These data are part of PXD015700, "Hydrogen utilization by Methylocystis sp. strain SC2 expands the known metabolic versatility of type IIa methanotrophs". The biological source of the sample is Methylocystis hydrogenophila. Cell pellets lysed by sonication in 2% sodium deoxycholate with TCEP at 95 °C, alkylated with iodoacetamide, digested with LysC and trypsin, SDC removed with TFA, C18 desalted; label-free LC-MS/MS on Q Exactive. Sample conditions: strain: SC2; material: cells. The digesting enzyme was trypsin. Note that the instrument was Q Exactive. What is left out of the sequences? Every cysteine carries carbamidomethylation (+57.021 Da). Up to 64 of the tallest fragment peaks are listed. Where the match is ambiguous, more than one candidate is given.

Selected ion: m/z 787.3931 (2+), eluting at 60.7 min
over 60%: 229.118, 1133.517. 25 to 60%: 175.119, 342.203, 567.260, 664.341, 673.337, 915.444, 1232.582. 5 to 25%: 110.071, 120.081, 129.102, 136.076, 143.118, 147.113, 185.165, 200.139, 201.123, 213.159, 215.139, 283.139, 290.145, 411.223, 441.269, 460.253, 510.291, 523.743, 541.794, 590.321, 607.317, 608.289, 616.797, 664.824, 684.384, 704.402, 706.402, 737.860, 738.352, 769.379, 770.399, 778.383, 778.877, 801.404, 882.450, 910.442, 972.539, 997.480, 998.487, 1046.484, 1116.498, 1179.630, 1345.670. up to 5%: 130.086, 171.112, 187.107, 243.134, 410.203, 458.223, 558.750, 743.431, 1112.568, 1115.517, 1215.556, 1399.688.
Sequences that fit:
- VEIVSMNHGFAVDR (confidence 99%)
Modifications: none; Error: -0.1 ppm; Intensity explained: 78%; Bond coverage: 12 of 13; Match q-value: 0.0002; Residues the ladder does not order: A11-V12
Ions assigned:
mz,ion
175.119,y1
290.145,y2
460.253,y4
607.317,y5
664.341,y6
801.404,y7
915.444,y8
458.223,y8++
1046.484,y9
523.743,y9++
1133.517,y10
567.260,y10++
1232.582,y11
616.797,y11++
1345.670,y12
673.337,y12++
737.860,y13++
229.118,b2
342.203,b3
441.269,b4
910.442,b8
1115.517,y10-H2O
1116.498,y10-NH3
558.750,y10-NH3++
1215.556,y11-NH3
608.289,y11-NH3++
664.824,y12-NH3++
510.291,b5-H2O
201.123,a2
882.450,a8
778.383,prec-H2O++
778.877,prec-NH3++
143.118,internal-AV-CO
171.112,internal-AV
185.165,internal-IV-CO
187.107,internal-VS
213.159,internal-IV
215.139,internal-EI-CO
243.134,internal-EI
110.071,imm H
120.081,imm F